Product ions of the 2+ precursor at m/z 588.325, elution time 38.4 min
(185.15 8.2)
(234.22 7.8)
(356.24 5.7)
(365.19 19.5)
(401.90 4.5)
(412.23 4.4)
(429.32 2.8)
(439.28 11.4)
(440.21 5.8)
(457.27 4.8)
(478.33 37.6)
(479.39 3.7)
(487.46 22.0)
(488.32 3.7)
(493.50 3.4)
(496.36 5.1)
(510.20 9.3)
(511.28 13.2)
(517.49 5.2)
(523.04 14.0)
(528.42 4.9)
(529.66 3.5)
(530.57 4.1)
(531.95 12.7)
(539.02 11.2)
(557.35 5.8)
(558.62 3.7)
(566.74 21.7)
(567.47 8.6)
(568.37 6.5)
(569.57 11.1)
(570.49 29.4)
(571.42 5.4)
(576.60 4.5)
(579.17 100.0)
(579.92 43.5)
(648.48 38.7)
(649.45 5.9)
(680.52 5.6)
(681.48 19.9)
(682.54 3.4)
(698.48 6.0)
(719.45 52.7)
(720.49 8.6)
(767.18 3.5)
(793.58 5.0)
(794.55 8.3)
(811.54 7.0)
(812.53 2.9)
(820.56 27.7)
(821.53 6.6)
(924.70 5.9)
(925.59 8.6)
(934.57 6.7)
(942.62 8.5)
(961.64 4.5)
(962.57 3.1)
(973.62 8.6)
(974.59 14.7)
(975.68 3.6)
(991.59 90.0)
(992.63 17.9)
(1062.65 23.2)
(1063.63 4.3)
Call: IAGNTAGILMSK
How sure: 99%
Competing matches: nothing close
PTMs: none | Elemental formula: C50H90N14O16S | Share of listed intensity explained: 77% | Bonds covered: 9 of 11 | Taxon: Butyrivibrio fibrisolvens | Observed mass: 1174.635 Da | Residues whose order the peaks leave open: G7-I8, S11-K12
Identified fragments:
234.22 → y2+
365.19 → y3+
478.33 → y4+
648.48 → y6+
719.45 → y7+
820.56 → y8+
934.57 → y9+
991.59 → y10+
496.36 → y10++
1062.65 → y11+
531.95 → y11++
185.15 → b2+
356.24 → b4+
457.27 → b5+
528.42 → b6+
698.48 → b8+
811.54 → b9+
942.62 → b10+
973.62 → y10-H2O+
974.59 → y10-NH3+
487.46 → y10-H2O++
523.04 → y11-H2O++
439.28 → b5-H2O+
511.28 → b6-NH3+
680.52 → b8-H2O+
681.48 → b8-NH3+
793.58 → b9-H2O+
794.55 → b9-NH3+
924.70 → b10-H2O+
925.59 → b10-NH3+
429.32 → a5+
557.35 → a7+
579.17 → prec-H2O++
479.39 → y4+ isotope
649.45 → y6+ isotope
682.54 → b8-NH3+ isotope
720.49 → y7+ isotope
812.53 → b9+ isotope
821.53 → y8+ isotope
975.68 → y10-NH3+ isotope
992.63 → y10+ isotope
1063.63 → y11+ isotope

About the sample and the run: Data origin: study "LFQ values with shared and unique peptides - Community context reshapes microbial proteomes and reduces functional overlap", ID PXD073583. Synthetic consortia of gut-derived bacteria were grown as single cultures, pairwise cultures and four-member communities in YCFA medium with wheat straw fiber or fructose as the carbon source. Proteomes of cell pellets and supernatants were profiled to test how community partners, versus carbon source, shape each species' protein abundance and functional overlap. The sample: medium: YCFA medium. Protein digestion was performed with trypsin. Tandem mass spectra were obtained by CID. Low-resolution MS/MS; allow 0.5 m/z on fragment masses.